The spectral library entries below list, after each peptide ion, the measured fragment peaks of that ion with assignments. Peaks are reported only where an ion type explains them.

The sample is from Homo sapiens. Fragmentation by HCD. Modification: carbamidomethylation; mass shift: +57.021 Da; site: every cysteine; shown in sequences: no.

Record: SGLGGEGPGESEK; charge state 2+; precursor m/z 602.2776
946.410|100% y10
928.400|12% b11
889.389|35% y9
832.368|13% y8
814.357|9% y8-H2O
703.325|80% y7
685.312|7% y7-H2O
646.304|37% y6
628.290|6% y6-H2O
549.250|6% y5
492.231|7% y4
371.156|5% int. PGES
363.187|25% y3
341.146|10% int. GEGP
315.165|8% b4
297.156|5% b4-H2O
284.124|9% int. EGP
276.154|12% y2
258.145|27% b3
244.092|8% int. GGE
240.134|15% b3-H2O
228.134|7% int. GLG
217.082|4% int. ES
212.103|8% int. GPG
187.072|9% int. GE
171.113|8% int. GL
155.082|5% int. GP
147.113|37% y1
145.061|9% b2
143.118|7% int. GL-CO
130.086|16% y1-NH3
129.102|34% y1-H2O
ID confidence: 0.99

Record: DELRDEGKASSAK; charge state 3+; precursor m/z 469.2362
943.450|6% b8
815.354|22% b7
797.345|4% b7-H2O
758.332|23% b6
730.338|7% a6
648.369|6% y7
645.837|6% y12++
629.290|37% b5
621.292|4% b12-H2O++
594.779|3% b11++
591.349|3% y6
581.316|51% y11++
572.808|9% y11-NH3++
572.312|9% y11-H2O++
551.262|4% b10++
524.773|9% y10++
514.263|9% b4
507.747|11% b9++
498.741|8% b9-H2O++
463.563|12% parent-NH3+++
463.254|46% y5
445.241|5% y5-H2O
430.893|14% y12+++
392.214|20% y4
389.209|19% y8++
387.879|6% y11+++
380.203|29% y8-H2O++
324.688|29% y7++
305.182|7% y3
296.177|5% y6++
245.077|22% b2
218.150|9% y2
217.082|39% a2
200.140|3% y2-H2O
186.124|11% int. GK
159.076|6% int. AS
147.113|45% y1
141.066|3% int. AS-H2O
130.086|37% y1-NH3
129.102|100% y1-H2O
102.055|12% imm. E
ID confidence: 0.99

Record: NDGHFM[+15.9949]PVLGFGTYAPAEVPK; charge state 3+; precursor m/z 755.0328
1084.490|21% b10
1032.536|22% y10
914.383|22% b8
874.471|25% y8
718.260|42% b6
711.404|34% y7
675.364|11% y13++
640.367|47% y6
543.249|9% b10++ iso1
542.745|8% b10++
514.236|5% b9++
457.695|12% b8++
397.207|17% int. PAEV
359.635|10% b6++
320.687|10% y6++
298.140|18% int. PAE
244.166|41% y2
229.119|12% int. EV
226.155|5% y2-H2O
205.097|11% int. GF
201.124|6% int. EV-CO
197.129|14% int. PV
177.102|6% int. GF-CO
171.114|5% int. LG
169.134|38% int. PV-CO
169.097|10% int. AP
147.113|34% y1
143.119|8% int. LG-CO
136.076|44% imm. Y
130.086|16% y1-NH3
129.103|23% y1-H2O
120.081|100% imm. F
110.072|18% imm. H
ID confidence: 0.99

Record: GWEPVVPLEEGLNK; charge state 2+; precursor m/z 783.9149
1305.717|2% y12-H2O
1194.677|47% y11
1177.644|2% y11-NH3
1097.625|4% y10
998.553|21% y9
899.485|100% y8
882.461|4% y8-NH3
881.478|3% y8-H2O
802.436|3% y7
689.346|5% y6
668.342|6% b6
639.339|4% int. PLEEGL
597.842|12% y11++
569.273|3% b5
560.305|5% y5
542.292|1% y5-H2O
526.256|2% int. PLEEG
499.782|5% y9++
470.207|1% b4
469.231|3% int. PLEE
450.246|6% y8++
431.263|6% y4
425.240|1% int. EPVV
373.151|6% b3
340.188|3% int. PLE
326.172|2% int. EPV
308.162|2% int. EPV-H2O
296.198|17% int. PVV
261.157|3% y2
244.109|49% b2
227.103|1% int. EP
216.114|22% a2
211.145|1% int. PL
197.129|32% int. PV
183.150|2% int. PL-CO
169.134|14% int. PV-CO
159.092|3% imm. W
147.113|2% y1
129.103|2% y1-H2O
ID confidence: 0.99